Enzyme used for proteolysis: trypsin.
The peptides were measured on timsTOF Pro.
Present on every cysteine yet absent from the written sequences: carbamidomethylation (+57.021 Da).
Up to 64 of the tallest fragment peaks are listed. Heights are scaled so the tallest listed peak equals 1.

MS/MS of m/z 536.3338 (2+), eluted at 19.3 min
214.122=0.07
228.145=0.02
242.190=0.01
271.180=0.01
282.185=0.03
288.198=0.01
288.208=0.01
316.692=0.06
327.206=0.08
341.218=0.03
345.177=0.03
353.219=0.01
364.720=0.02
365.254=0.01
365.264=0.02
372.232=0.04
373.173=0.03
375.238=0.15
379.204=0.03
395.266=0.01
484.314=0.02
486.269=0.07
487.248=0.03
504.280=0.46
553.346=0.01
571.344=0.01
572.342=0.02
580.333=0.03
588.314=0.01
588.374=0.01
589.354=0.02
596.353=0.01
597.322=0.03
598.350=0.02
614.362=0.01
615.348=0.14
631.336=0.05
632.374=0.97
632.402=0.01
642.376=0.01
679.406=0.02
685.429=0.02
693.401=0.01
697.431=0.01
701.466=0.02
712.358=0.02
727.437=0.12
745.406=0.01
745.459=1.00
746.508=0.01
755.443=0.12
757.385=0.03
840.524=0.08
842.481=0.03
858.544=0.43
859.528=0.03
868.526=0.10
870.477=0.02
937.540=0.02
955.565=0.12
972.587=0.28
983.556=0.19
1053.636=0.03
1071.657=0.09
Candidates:
1) VNLSTVGILR 0.75
2) VINITSVLGR 0.05
Measured neutral mass: 1070.653 Da
Matched peaks, assuming the first:
ion	m/z
y7+	745.46
y8+	858.54
y9+	972.59
y9-NH3+	955.57
y7-H2O+	727.44
precursor+	1071.66
b3+	327.21
y8-H2O+	840.52
b2+	214.12
b6-NH3+	597.32
y7-NH3++	364.72
b6+	614.36
y2+	288.21
b6-H2O+	596.35
y2-NH3+	271.18